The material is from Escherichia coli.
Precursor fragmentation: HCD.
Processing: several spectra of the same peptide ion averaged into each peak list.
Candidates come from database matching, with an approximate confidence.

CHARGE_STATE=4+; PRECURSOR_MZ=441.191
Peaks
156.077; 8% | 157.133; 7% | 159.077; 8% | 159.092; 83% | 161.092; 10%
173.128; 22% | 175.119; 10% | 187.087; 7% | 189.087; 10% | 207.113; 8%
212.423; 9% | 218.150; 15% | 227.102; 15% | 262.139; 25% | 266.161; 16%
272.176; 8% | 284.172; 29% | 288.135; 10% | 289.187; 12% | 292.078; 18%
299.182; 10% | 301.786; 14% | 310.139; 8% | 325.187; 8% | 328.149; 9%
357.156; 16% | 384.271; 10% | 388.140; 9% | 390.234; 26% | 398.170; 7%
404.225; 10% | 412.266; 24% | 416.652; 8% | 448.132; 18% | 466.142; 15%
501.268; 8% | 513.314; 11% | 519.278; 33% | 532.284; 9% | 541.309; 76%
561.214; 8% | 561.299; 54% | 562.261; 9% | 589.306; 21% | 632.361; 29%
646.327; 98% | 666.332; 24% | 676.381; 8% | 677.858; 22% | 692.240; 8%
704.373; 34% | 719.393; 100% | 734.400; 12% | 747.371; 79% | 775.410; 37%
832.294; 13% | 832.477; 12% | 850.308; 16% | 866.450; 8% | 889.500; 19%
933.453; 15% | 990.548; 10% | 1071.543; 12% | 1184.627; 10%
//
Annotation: y2 218.150 | y3 289.187 | b2 292.078 | int PET-H2O 310.139 | int PET 328.149 | y4 390.234 | b4-H3PO4 448.132 | y5-H2O 501.268 | y5 519.278 | y6 632.361 | y7 719.393 | b8-H3PO4 832.294 | y8 832.477 | y9 889.500 | y10 990.548
Suggested sequence: MC[Carbamidomethyl]SS[Phospho]PETGLSLETAAK
Reliability: 0.55
Alternatives: MC[Carbamidomethyl]SSPET[Phospho]GLSLETAAK [0.30]; MC[Carbamidomethyl]S[Phospho]SPETGLSLETAAK [0.10]
Localization is not certain.
Source protein: Ribonuclease I (rna, P21338)
Organism: Escherichia coli